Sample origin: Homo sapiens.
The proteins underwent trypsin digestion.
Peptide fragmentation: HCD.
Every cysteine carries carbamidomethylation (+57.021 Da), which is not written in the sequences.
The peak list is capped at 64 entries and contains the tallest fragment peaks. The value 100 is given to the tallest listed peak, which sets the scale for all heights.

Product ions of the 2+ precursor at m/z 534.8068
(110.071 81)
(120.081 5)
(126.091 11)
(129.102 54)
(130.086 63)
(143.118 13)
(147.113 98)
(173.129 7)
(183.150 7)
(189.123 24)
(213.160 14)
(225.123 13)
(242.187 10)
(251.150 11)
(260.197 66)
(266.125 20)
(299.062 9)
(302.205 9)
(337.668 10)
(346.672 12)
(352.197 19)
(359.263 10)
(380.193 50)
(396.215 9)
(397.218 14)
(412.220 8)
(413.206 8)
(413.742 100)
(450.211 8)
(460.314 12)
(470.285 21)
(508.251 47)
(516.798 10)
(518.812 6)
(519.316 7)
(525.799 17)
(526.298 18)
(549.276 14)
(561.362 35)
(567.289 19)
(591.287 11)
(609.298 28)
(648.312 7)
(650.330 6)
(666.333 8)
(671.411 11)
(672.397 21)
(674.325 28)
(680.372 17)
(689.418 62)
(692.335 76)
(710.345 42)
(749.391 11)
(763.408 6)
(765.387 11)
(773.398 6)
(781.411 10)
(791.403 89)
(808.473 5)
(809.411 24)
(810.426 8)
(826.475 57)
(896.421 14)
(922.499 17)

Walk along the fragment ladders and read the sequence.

Precursor m/z 534.8068 at 2+ works out to 1067.599 Da neutral mass.

Take water plus a proton (19.018) as the start and read the y series from the C-terminus:
y1 147.113: +128.095 = K
y2 260.197: +113.084 = L/I
y3 359.263: +99.066 = V
y4 460.314: +101.051 = T
y5 561.362: +101.048 = T
y6 689.418: +128.056 = Q
y7 826.475: +137.057 = H
Spacing between the final y ion and MH+: 242.13 = a gap, perhaps E + L/I, or K + N

b ions read from the N-terminal end; the starting point is a proton (1.007):
b? 380.193: +379.186 = a gap, not read here
b? 508.251: +128.058 = Q
b? 609.298: +101.047 = T
b? 710.345: +101.047 = T
b? 809.411: +99.066 = V
b? 922.499: +113.088 = L/I
Subtracting water and the last b ion from MH+: 128.10 = K

What the steps support is (242.13 Da)HQTTVLK; they leave the rest open. Mass does not tell L from I, so L stands for either.

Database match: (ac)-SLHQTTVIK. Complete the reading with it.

- (ac)-SL: calculated 242.127, observed 242.13
Peptide mass: 1067.598 Da (calculated).

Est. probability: 0.99
What each peak is: 110.071 immonium H, 129.102 y1-18, 130.086 y1-17, 147.113 y1, 213.160 int VI, 225.123 b2-18, 242.187 y2-18, 251.150 int LH, 260.197 y2, 266.125 int HQ, 346.672 b6-18(2+), 352.197 a3, 359.263 y3, 380.193 b3, 413.742 y7(2+), 460.314 y4, 470.285 y8(2+), 508.251 b4, 525.799 precursor-18(2+), 526.298 precursor-17(2+), 561.362 y5, 591.287 b5-18, 609.298 b5, 671.411 y6-18, 672.397 y6-17, 689.418 y6, 692.335 b6-18, 710.345 b6, 791.403 b7-18, 808.473 y7-18, 809.411 b7, 826.475 y7, 922.499 b8